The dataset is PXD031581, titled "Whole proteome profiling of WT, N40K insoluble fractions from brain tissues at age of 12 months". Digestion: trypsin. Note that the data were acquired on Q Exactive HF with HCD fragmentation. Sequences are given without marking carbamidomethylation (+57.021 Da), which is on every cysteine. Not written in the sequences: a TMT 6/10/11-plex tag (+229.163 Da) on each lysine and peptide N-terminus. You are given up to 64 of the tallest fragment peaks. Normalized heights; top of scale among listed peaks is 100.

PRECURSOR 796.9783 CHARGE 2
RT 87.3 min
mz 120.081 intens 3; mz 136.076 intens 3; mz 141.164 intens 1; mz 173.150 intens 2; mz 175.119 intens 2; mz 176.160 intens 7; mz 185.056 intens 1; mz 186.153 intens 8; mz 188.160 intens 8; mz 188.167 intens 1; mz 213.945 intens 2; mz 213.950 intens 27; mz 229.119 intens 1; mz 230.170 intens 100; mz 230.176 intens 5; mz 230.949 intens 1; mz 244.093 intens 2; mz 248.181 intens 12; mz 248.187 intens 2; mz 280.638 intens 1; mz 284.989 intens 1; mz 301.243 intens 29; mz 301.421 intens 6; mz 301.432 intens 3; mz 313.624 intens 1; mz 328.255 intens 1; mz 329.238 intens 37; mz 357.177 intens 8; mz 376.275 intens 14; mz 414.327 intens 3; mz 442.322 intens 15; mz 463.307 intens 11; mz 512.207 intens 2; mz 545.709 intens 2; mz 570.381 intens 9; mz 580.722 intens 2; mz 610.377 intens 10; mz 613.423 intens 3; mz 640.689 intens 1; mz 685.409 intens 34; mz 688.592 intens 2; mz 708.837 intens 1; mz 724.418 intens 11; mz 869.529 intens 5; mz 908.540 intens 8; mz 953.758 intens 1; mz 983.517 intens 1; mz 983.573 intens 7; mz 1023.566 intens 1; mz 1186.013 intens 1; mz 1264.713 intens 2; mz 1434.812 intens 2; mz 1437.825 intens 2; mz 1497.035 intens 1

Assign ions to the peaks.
[(376.28, "y1 +K"), (463.31, "y2 +S"), (610.38, "y3 +F"), (724.42, "y4 +N"), (908.54, "y6 +LA"), (1023.57, "y7 +N[Deamidated]"), (1264.71, "y9 +IQ"), (329.24, "b1 +V"), (442.32, "b2 +I"), (570.38, "b3 +Q"), (685.41, "b4 +N[Deamidated]"), (869.53, "b6 +LA"), (983.57, "b7 +N"), (301.24, "a1"), (414.33, "a2"), (229.12, "N[Deamidated]L internal"), (244.09, "QN[Deamidated] internal"), (357.18, "IQN[Deamidated] internal"), (120.08, "immonium F"), (230.17, "whole tag")]

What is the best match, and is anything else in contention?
{"VIQN[Deamidated]LANFSK": "99%"}

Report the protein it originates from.
Ras/Rap GTPase-activating protein SynGAP (Syngap1, F6SEU4), residues 629 to 638.